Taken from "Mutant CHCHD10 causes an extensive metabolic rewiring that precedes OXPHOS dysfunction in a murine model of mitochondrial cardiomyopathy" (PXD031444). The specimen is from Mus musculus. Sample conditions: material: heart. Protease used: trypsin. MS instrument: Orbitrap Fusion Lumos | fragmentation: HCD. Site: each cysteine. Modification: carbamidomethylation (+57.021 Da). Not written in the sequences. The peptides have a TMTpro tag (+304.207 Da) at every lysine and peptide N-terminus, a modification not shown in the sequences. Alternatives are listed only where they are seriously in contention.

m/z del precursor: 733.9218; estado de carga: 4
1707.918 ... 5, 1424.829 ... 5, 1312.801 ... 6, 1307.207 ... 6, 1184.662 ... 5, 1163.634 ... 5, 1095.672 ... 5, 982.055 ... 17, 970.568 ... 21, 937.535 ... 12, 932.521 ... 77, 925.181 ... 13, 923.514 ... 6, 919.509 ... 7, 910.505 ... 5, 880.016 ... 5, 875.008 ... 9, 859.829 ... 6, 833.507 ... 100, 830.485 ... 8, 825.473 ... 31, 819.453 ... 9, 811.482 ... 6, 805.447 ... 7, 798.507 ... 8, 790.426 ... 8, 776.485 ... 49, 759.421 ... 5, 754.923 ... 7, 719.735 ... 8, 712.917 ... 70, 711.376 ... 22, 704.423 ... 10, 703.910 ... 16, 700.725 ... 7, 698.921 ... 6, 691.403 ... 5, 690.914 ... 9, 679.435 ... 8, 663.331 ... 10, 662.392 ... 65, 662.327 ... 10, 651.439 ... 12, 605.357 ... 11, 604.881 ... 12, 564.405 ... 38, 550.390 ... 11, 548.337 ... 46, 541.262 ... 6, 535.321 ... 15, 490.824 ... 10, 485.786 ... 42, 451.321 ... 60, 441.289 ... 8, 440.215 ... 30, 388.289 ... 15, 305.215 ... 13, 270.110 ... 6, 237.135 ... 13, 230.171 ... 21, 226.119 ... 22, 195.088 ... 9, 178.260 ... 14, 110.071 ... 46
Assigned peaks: 110.07 (Imm-H), 195.09 (internal HG), 226.12 (internal PQ), 237.14 (internal VH), 270.11 (internal GPD), 305.22 (tag ion), 440.22 (internal PQVD), 441.29 (b3^2), 451.32 (y1), 485.79 (y6^2), 490.82 (b4^2), 535.32 (y7^2), 548.34 (b5^2), 564.41 (y2), 604.88 (b6^2), 662.39 (b7^2), 679.44 (y3), 700.73 (b14^3), 703.91 (b8-H2O^2), 712.92 (b8^2), 719.74 (b15^3), 754.92 (y11^2), 776.49 (y4), 790.43 (b17^3), 805.45 (y12^2), 825.47 (b10^2), 833.51 (y5), 875.01 (b11^2), 910.51 (y14-H2O^2), 919.51 (y14^2), 923.51 (b12-H2O^2), 932.52 (b12^2), 970.57 (y6), 982.06 (b13^2), 1095.67 (b5), 1184.66 (y8), 1424.83 (b8)
Putative peptide: GSKVDIDTPQVDVHGPDLK
Confidence: 99%
Next best: n/a
Mods: only the fixed ones | Formula: C111[13C]21H217N27[15N]6O40 | Calculated monoisotopic mass: 2931.6487 Da | Precursor error: +3.2 ppm | Bond coverage: 15 of 18 | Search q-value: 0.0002 | Protein match: AHNAK nucleoprotein (Ahnak, E9Q616) | Position in protein: 729-747 | Protein's organism: Mus musculus | Observed mass: 2931.658 Da | Stretches of unproven order: G1-K3, P9-Q10